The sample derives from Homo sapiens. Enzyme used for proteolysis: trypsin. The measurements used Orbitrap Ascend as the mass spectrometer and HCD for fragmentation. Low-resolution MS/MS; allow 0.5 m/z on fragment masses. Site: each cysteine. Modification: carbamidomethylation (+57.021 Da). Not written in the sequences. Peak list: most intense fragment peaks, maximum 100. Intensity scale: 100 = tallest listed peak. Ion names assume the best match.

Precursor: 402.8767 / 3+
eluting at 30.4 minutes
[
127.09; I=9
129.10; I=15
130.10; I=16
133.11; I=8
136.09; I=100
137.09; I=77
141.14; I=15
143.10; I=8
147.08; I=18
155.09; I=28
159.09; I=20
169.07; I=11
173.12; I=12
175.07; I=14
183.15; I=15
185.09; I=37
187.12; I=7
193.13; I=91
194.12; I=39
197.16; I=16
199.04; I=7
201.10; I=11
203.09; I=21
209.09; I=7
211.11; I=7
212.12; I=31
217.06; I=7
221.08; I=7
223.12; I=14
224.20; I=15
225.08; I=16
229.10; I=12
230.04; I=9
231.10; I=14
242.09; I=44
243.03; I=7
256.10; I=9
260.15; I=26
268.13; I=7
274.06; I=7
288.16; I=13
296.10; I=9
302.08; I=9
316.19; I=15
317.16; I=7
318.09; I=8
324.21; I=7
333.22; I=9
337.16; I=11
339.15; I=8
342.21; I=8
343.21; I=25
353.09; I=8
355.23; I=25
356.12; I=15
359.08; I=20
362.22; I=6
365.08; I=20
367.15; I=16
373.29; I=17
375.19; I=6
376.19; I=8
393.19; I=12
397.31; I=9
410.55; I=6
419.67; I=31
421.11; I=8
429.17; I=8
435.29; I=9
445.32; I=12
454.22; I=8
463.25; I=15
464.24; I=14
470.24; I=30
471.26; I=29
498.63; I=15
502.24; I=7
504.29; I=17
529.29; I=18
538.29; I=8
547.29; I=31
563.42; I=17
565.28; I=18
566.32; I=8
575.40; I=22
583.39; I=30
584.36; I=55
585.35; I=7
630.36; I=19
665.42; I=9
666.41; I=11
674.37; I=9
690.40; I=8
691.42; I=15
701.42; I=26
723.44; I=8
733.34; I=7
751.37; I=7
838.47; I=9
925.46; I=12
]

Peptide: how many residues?
Peptide length = 11 residues.

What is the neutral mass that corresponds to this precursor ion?
1205.608 Da, calculated as (m/z − 1.00728) × 3.

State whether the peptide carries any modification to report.
Yes. Modification list: a heavy SILAC label on K11.

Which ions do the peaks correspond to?
155.09 (y1), 212.12 (y2), 343.21 (y3), 529.29 (y4), 630.36 (y5), 701.42 (y6), 838.47 (y7), 419.67 (y7^2+), 925.46 (y8), 463.25 (y8^2+), 547.29 (y10^2+), 211.11 (b2), 185.09 (b4^2+), 538.29 (y10-H2O^2+), 193.13 (b2-H2O), 183.15 (a2), 159.09 (imm(W))

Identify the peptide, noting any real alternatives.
{"LPASHATWMGK[+8.0142]": "99%"}

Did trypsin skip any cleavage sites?
No.

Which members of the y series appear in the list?
y1, y2, y3, y4, y5, y6, y7, y8 and y10.